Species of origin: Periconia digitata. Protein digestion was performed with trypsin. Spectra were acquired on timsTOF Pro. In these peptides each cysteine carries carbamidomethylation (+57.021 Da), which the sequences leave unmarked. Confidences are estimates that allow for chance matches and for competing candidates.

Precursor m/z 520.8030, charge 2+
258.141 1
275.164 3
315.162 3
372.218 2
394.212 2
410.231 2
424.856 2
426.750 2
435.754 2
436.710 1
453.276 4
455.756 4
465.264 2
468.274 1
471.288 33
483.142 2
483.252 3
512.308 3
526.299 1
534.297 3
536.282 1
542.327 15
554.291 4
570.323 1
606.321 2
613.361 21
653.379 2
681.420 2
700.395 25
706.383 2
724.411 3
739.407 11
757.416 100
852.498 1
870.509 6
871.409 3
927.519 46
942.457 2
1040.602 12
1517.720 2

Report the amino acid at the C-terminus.
The residue is lysine (K).

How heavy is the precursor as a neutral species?
(m/z − 1.00728) × 2 = 1039.591 Da.

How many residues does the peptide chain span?
12 residues long.

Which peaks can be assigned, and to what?
757.416 y(9); 927.519 y(11); 471.288 y(5); 700.395 y(8); 613.361 y(7); 542.327 y(6); 1040.602 prec; 739.407 y(9)-H2O; 870.509 y(10); 455.756 y(11)-NH3++; 315.162 internal GLGS; 435.754 y(10)++; 426.750 y(10)-H2O++; 570.323 b(7); 258.141 y(3)-NH3; 852.498 y(10)-H2O

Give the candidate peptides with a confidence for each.
LGLGSAAPVAGK [secure]

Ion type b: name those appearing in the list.
b7.

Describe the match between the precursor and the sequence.
Theoretical m/z 520.8086; mass error -10.7 ppm.